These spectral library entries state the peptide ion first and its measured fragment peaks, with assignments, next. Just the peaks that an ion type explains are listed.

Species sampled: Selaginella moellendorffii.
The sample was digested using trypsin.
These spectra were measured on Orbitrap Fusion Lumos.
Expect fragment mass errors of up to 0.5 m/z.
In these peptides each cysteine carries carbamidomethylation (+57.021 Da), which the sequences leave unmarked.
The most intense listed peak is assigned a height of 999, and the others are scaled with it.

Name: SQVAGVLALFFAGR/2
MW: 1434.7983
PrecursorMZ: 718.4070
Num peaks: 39
216.22 100 b2
232.20 131 y2
315.45 81 b3
386.29 131 b4
391.31 78 y7^2+
443.24 76 b5
450.34 579 y4
514.55 95 a6
524.40 119 b6-H2O
542.42 346 b6
543.36 120 b6 isotope
597.49 941 y5
598.48 275 y5 isotope
637.46 116 b7-H2O
709.68 612 p-H2O^2+
710.63 812 y6
711.66 202 y6 isotope
781.66 731 y7
782.63 283 y7 isotope
839.61 815 b9
840.79 162 b9 isotope
894.72 999 y8
895.72 686 y8 isotope
968.79 90 b10-H2O
986.81 602 b10
987.73 199 b10 isotope
1050.80 719 y10
1051.94 363 y10 isotope
1121.91 586 y11
1122.93 371 y11 isotope
1133.82 301 b11
1134.90 112 b11 isotope
1186.91 80 b12-H2O
1204.83 380 b12
1205.78 79 b12 isotope
1221.02 248 y12
1221.91 122 y12 isotope
1244.88 148 b13-NH3
1245.87 117 b13-NH3 isotope
Match confidence: 99%